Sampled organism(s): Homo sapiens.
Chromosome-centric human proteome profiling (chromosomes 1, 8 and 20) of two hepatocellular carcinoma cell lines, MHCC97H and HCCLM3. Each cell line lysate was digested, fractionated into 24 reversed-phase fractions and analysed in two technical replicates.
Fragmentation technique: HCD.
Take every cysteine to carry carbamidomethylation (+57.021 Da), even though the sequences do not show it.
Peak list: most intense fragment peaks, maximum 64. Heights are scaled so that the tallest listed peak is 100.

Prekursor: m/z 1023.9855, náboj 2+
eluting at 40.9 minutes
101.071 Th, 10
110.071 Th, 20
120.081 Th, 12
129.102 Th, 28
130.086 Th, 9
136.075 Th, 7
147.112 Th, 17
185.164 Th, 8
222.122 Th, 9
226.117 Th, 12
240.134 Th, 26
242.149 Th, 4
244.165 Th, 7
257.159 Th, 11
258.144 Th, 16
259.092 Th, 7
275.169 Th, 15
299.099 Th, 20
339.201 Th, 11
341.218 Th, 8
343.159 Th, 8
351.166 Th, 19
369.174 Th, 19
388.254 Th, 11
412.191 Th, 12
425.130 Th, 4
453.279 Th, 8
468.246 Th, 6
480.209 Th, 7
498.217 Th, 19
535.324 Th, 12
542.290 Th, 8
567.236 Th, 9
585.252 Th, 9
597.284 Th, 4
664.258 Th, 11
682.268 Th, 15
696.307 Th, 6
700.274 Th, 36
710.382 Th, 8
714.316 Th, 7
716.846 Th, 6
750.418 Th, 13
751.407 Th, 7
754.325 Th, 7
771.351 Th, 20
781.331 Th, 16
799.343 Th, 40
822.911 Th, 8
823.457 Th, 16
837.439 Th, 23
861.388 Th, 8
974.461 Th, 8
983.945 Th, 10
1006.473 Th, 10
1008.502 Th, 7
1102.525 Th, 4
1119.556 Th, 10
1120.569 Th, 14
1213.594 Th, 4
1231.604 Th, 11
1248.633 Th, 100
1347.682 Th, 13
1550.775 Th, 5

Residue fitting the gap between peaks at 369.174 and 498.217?
The gap equals 129.043 and corresponds to glutamate (E), which has a residue mass of 129.043.

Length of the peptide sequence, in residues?
Residue count: 17.

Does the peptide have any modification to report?
Yes, it bears cyclisation to pyroglutamate on the N-terminus.

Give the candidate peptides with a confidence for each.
{"(pyro)-QKEESDVPQWSSQFLQK": "near certain"}

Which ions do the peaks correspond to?
101.07 = Imm-Q, 120.08 = Imm-F, 129.10 = y1-H2O+, 130.09 = y1-NH3+, 147.11 = y1+, 222.12 = b2-H2O+, 226.12 = internal PQ, 240.13 = b2+, 242.15 = internal LQ, 257.16 = y2-H2O+, 258.14 = y2-NH3+, 259.09 = internal EE, 275.17 = y2+, 351.17 = b3-H2O+, 369.17 = b3+, 388.25 = y3+, 480.21 = b4-H2O+, 498.22 = b4+, 535.32 = y4+, 567.24 = b5-H2O+, 585.25 = b5+, 682.27 = b6-H2O+, 700.27 = b6+, 714.32 = internal PQWSSQ, 750.42 = y6+, 771.35 = a7+, 781.33 = b7-H2O+, 799.34 = b7+, 837.44 = y7+, 1231.60 = y10-NH3+, 1248.63 = y10+, 1347.68 = y11+

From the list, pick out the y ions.
y1, y2, y3, y4, y6, y7, y10 and y11.

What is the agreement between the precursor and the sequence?
theoretical_mz=1023.9920; error=-6.3 ppm.

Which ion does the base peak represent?
m/z 1248.633: y10+, the last 10 residues (PQWSSQFLQK), charge 1+.

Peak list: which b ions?
b2, b3, b4, b5, b6 and b7.